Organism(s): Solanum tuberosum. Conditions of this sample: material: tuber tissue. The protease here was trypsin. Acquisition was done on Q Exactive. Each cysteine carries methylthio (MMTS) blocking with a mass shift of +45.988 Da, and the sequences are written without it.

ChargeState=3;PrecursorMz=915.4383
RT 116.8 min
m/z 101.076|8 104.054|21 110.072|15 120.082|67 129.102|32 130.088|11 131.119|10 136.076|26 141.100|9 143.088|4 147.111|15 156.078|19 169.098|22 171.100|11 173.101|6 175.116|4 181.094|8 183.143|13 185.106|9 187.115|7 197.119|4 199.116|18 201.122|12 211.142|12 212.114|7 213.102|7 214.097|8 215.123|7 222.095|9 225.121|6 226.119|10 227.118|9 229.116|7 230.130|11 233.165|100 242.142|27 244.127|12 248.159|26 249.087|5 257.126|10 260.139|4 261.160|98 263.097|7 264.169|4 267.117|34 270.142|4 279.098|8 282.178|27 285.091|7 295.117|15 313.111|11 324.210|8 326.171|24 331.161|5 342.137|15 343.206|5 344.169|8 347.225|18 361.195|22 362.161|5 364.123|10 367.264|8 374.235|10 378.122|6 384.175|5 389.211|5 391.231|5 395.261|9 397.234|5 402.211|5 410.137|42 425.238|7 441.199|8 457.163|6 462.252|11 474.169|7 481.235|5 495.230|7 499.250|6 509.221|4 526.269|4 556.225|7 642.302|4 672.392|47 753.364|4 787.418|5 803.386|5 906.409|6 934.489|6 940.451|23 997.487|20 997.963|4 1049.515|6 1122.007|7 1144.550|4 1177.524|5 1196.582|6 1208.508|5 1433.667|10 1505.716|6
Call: LFIQTM[Oxidation]DPEDVDKFDFDPLDVTK
P(correct): 99%
Chemical formula: C124H186N26O42S
Theoretical neutral mass: 2743.2939 Da
Matched intensity: 42%
Backbone bonds with an ion: 13 of 22
Order taken from the database: L1-F2, I3-Q4, T5-M6, P8-K13, P18-L19
Labelled peaks: 147.111 y1; 248.159 y2; 347.225 y3; 462.252 y4; 672.392 y6; 787.418 y7; 934.489 y8; 1049.515 y9; 1196.582 y10; 940.451 y16(2+); 997.963 y17(2+); 1122.007 y19(2+); 261.160 b2; 129.102 y1-18; 130.088 y1-17; 1177.524 y20-17(2+); 233.165 a2; 326.171 int DPL; 425.238 int PLDV; 441.199 int PEDV; 556.225 int PEDVD; 104.054 M immonium; 120.082 F immonium